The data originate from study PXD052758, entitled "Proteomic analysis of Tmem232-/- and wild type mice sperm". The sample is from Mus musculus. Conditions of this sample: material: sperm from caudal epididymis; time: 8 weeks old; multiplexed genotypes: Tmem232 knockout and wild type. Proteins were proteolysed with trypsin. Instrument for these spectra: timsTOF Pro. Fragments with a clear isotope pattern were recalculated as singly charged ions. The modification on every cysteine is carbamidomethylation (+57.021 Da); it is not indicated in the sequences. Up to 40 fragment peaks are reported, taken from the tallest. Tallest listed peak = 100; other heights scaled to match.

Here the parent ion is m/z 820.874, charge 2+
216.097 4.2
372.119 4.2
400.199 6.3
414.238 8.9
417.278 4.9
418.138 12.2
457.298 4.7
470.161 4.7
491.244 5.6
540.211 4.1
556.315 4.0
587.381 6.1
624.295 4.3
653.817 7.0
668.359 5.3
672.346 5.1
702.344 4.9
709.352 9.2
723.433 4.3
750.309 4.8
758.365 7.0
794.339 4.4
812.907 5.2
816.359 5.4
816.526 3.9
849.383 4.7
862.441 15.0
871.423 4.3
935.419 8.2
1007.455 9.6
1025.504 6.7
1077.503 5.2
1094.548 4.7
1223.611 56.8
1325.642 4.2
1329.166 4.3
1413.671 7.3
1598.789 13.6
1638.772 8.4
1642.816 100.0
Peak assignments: [(417.278, "y4"), (587.381, "y6"), (862.441, "y8"), (1025.504, "y9"), (1223.611, "y11"), (418.138, "b3"), (653.817, "y12-H2O(2+)"), (750.309, "int(PTYCDL)")]
Match: (+42.01)-CNTPTYCDLGKAAK
Confidence: 0.90
Modified residues: acetylation on the N-terminus
Molecular formula: C68H109N19O24S2
Calculated mass: 1639.7334 Da
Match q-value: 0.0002
Protein match: Non-selective voltage-gated ion channel VDAC3 (Vdac3, Q60931)
Location: 2-15
Protein's organism: Mus musculus
Stretches of unproven order: C1-T3, P4-T5, C7-D8, L9-G10, K11-K14